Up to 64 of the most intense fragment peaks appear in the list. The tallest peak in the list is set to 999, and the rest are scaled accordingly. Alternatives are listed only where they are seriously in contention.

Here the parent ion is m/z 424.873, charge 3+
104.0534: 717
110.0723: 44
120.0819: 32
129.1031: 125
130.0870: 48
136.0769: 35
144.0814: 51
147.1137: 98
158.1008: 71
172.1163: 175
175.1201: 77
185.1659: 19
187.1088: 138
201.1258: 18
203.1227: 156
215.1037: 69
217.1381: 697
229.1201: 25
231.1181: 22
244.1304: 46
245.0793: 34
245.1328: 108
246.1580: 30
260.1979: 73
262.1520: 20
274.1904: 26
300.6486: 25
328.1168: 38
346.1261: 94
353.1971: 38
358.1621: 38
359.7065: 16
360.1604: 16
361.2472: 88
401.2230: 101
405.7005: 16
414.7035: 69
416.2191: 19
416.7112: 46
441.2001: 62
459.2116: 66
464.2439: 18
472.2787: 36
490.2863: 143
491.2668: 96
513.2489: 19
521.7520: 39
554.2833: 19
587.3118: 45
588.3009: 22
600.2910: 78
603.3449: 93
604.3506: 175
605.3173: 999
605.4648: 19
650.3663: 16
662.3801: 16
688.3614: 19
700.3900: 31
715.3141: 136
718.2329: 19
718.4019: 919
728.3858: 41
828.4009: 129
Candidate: MVDVLDSNHSR
Reliability: 0.99
Mods: none
Chemical formula: C51H85N17O19S
Monoisotopic mass: 1271.5928 Da
Backbone bonds with an ion: 8 of 10
From protein: Alcohol dehydrogenase (DEACI_1273, A0A8S0X475)
Position in protein: 57-67
Neutral mass: 1271.597 Da
Order not fixed by the main ion series: M1-V2, N8-H9
Fragment annotation: imm. M at 104.0534, imm. H at 110.0723, y_1 at 175.1201, a_2 at 203.1227, b_2 at 231.1181, y_2 at 262.1520, y_5(2+) at 300.6486, y_6(2+) at 358.1621, y_7-H2O(2+) at 405.7005, y_7(2+) at 414.7035, y_8(2+) at 464.2439, y_4 at 513.2489, y_9(2+) at 521.7520, y_5 at 600.2910, y_6 at 715.3141, y_7 at 828.4009

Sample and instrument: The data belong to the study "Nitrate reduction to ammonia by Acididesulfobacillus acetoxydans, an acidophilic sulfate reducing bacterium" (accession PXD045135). The sample analysed here came from Acididesulfobacillus acetoxydans. Conditions of this sample: strain: DSM 29876; material: cells; medium: anoxic basal medium with glycerol and yeast extract; time: mid-exponential phase; treatment: nitrate as electron acceptor (20 mM nitrate). The digesting enzyme was trypsin. MS instrument: Orbitrap Exploris 480 | fragmentation: HCD.